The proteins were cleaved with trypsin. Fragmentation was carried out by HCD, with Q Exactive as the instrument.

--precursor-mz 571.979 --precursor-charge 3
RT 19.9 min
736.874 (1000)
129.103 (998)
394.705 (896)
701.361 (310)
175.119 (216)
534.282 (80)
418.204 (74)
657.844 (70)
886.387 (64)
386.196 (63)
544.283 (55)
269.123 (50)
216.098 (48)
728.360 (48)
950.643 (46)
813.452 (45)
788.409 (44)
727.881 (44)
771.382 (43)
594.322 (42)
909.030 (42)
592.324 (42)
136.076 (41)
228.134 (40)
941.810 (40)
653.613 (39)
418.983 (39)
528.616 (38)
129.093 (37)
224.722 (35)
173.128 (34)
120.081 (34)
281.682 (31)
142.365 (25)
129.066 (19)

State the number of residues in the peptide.
Number of residues: 15.

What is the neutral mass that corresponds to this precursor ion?
Using (m/z − 1.00728) × 3, the mass is 1712.915 Da.

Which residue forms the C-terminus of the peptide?
Arginine [R].

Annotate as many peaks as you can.
175.119,y1 +R
418.204,y3 +NE
788.409,y6 +VRD
394.705,y6++
544.283,y9++ +AID
657.844,y11++ +QV
701.361,y12++ +S
736.874,y13++ +A
534.282,y14+++ +K
771.382,y6-NH3
386.196,y6-NH3++
886.387,y7-NH3
727.881,y13-H2O++
728.360,y13-NH3++
216.098,int. SQ
228.134,int. QV

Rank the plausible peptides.
LKASQVAIDVRDNER [0.99]